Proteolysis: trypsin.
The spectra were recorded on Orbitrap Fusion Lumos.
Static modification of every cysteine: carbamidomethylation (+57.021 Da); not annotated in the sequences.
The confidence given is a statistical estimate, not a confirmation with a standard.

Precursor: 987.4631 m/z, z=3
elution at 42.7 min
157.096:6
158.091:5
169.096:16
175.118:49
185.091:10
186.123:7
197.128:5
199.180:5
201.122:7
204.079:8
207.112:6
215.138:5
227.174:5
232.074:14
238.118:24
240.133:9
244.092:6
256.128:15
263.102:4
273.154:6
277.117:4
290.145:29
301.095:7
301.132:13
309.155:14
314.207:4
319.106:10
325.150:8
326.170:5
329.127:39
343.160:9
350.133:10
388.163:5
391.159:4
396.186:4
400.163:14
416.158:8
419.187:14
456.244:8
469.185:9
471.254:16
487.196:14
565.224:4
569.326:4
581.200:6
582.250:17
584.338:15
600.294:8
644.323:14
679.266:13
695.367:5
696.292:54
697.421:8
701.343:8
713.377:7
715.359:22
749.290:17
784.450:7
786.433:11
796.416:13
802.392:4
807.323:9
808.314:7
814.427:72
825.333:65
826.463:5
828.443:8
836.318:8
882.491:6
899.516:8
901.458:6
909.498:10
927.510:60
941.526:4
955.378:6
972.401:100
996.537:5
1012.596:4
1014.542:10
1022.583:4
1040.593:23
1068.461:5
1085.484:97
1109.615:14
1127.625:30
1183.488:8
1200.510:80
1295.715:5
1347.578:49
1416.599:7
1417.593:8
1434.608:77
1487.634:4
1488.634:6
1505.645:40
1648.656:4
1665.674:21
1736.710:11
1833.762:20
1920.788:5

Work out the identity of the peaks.
int(SP-CO) = 157.096; y1-NH3 = 158.091; int(PA) = 169.096; y1 = 175.118; int(SP) = 185.091; int(KG) = 186.123; b2-H2O = 197.128; int(LL-CO) = 199.180; int(LS) = 201.122; int(AC-CO) = 204.079; b2 = 215.138; int(LL) = 227.174; int(AC) = 232.074; int(SPA-H2O) = 238.118; int(EN) = 244.092; int(SPA) = 256.128; int(FD) = 263.102; int(FE) = 277.117; y2 = 290.145; int(CAS-H2O) = 301.095; int(LLS) = 314.207; int(CAS) = 319.106; b3-H2O = 326.170; int(PAC) = 329.127; int(GDAV) = 343.160; int(SFD) = 350.133; int(FEN) = 391.159; int(PACA) = 400.163; int(SPAC) = 416.158; y3 = 419.187; int(PACAS) = 487.196; y4-NH3 = 565.224; y4 = 582.250; b6 = 644.323; y5-NH3 = 679.266; y5 = 696.292; b7 = 715.359; a8 = 786.433; b8-H2O = 796.416; y6-H2O = 807.323; y6-NH3 = 808.314; b8 = 814.427; y6 = 825.333; a9 = 899.516; b9-H2O = 909.498; b9 = 927.510; y7-NH3 = 955.378; y7 = 972.401; a10 = 1012.596; b10-H2O = 1022.583; b10 = 1040.593; y8-NH3 = 1068.461; y8 = 1085.484; b11-H2O = 1109.615; b11 = 1127.625; y9-NH3 = 1183.488; y9 = 1200.510; b13 = 1295.715; y10 = 1347.578; y11-H2O = 1416.599; y11-NH3 = 1417.593; y11 = 1434.608; y12-H2O = 1487.634; y12-H2O 13C = 1488.634; y12 = 1505.645; y13-NH3 = 1648.656; y13 = 1665.674; y14 = 1736.710; y15 = 1833.762; y16 = 1920.788

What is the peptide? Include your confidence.
LTEKGDAVLLSPACASFDLFENYEDR
Posterior probability: 0.99

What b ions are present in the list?
b2, b6, b7, b8, b9, b10, b11 and b13.

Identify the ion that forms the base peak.
The signal at m/z 972.401 corresponds to y7, namely the last 7 residues (FENYEDR), charge 1+.